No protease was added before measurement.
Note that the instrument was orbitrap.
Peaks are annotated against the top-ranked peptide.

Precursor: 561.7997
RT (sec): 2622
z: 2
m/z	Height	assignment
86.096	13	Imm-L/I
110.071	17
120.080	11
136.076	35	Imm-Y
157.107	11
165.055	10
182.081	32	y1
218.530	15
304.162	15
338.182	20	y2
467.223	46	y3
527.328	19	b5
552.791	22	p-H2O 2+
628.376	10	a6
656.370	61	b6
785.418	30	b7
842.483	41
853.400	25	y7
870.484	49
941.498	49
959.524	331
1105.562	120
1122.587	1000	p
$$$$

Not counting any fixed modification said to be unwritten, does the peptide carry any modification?
No, nothing to report.

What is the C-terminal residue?
Tyrosine, Y.

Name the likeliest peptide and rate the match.
RLSGIEERY - 0.99

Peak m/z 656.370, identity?
Peak at m/z 656.370, assigned b6: the first 6 residues (RLSGIE), charge 1+.

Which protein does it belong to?
Spectrin beta chain, non-erythrocytic 1 (SPTBN1, Q01082), residues 823 to 831.